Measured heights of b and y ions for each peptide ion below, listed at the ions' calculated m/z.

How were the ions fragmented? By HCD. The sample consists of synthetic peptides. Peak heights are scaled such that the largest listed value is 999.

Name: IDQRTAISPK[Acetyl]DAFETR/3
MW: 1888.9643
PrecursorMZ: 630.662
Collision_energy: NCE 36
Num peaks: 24
175.119 160 y1
229.118 40 b2
276.167 509 y2
343.185 20 b6²⁺
357.177 40 b3
405.209 100 y3
454.727 30 y7²⁺
503.254 629 y8²⁺
513.278 60 b4
546.770 40 y9²⁺
552.278 240 y4
614.326 50 b5
623.315 659 y5
685.363 470 b6
738.342 999 y6
767.405 20 y13²⁺
798.447 270 b7
831.434 80 y14²⁺
885.479 360 b8
888.947 80 y15²⁺
908.447 410 y7
982.532 10 b9
1005.500 579 y8
1092.532 120 y9

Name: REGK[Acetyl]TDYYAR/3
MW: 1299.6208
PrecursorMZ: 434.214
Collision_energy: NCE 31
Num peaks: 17
175.119 350 y1
205.113 10 y3²⁺
246.156 519 y2
257.143 70 b4²⁺
286.151 90 b2
286.645 10 y4²⁺
307.666 130 b5²⁺
343.172 190 b3
365.180 40 b6²⁺
409.219 899 y3
513.278 659 b4
572.283 999 y4
614.326 100 b5
687.310 470 y5
729.353 539 b6
788.357 190 y6
892.416 20 b7

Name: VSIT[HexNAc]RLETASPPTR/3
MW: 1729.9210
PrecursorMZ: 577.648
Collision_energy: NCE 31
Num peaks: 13
175.119 320 y1
187.108 270 b2
235.640 220 y4²⁺
373.219 220 y3
470.272 999 y4
557.304 509 y5
564.312 70 y10²⁺
628.341 220 y6
716.376 380 y11²⁺
729.389 519 y7
772.918 859 y12²⁺
816.434 959 y13²⁺
858.432 190 y8

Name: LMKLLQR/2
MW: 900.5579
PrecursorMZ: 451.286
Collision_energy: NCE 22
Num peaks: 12
175.119 90 y1
245.132 180 b2
303.178 80 y2
329.224 999 y5²⁺
373.227 60 b3
394.744 509 y6²⁺
416.262 350 y3
486.311 160 b4
529.346 639 y4
599.395 40 b5
657.441 859 y5
788.481 120 y6

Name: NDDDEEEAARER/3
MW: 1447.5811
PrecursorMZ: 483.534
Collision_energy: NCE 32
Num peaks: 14
175.119 110 y1
230.077 120 b2
266.154 50 y4²⁺
301.672 240 y5²⁺
304.162 30 y2
345.104 20 b3
366.193 320 y6²⁺
430.715 599 y7²⁺
495.236 649 y8²⁺
531.300 10 y4
552.749 889 y9²⁺
610.263 999 y10²⁺
667.776 659 y11²⁺
731.379 10 y6

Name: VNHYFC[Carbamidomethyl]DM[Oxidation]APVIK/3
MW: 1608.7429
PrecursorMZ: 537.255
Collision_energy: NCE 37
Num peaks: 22
147.113 629 y1
214.119 50 b2
228.663 110 y4²⁺
260.197 749 y2
331.158 10 b5²⁺
351.178 749 b3
359.265 120 y3
456.318 999 y4
468.687 120 b7²⁺
514.241 410 b4
527.355 470 y5
542.205 50 b8²⁺
577.723 10 b9²⁺
626.250 50 b10²⁺
661.309 270 b5
674.391 140 y6
789.417 180 y7
821.340 70 b6
936.367 270 b7
949.448 30 y8
1083.402 30 b8
1154.439 60 b9

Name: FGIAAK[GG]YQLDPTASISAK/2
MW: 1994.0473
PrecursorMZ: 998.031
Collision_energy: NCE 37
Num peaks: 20
147.113 160 y1
205.097 150 b2
218.150 140 y2
305.182 420 y3
318.181 260 b3
389.218 110 b4
418.266 150 y4
460.255 70 b5
505.298 280 y5
576.335 170 y6
647.338 60 y12²⁺
677.383 50 y7
702.393 130 b6
774.436 999 y8
789.402 30 b14²⁺
865.457 30 b7
889.463 210 y9
1002.547 130 y10
1130.605 90 y11
1293.668 180 y12